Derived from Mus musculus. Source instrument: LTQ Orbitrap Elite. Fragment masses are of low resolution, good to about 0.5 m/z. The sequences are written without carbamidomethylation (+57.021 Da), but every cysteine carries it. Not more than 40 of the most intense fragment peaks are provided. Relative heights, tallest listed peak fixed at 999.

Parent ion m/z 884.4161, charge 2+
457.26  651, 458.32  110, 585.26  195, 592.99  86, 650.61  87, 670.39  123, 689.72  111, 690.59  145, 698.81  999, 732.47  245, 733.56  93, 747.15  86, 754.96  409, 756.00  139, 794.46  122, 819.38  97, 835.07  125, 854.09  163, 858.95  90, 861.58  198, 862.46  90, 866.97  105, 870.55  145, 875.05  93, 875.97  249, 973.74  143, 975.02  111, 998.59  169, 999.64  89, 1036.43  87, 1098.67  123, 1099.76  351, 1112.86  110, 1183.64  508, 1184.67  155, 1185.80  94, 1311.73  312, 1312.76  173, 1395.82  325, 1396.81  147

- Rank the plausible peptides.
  {"VCLPDANHEFQPGQR": 0.99}

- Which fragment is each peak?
  * 457.26 = y(4)
* 458.32 = y(4) iso1
* 585.26 = b(5) or y(5)
* 698.81 = y(12)^2+
* 732.47 = y(6)
* 733.56 = y(6) iso1
* 754.96 = y(13)^2+
* 835.07 = y(14)^2+
* 861.58 = y(7)
* 862.46 = y(7) iso1
* 998.59 = y(8)
* 999.64 = y(8) iso1
* 1036.43 = b(9)
* 1112.86 = y(9)
* 1183.64 = y(10)
* 1184.67 = y(10) iso1
* 1311.73 = b(11)
* 1312.76 = b(11) iso1
* 1395.82 = y(12)
* 1396.81 = y(12) iso1

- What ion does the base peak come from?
  mz=698.81; ion=y(12)^2+; description=the last 12 residues (PDANHEFQPGQR), charge 2+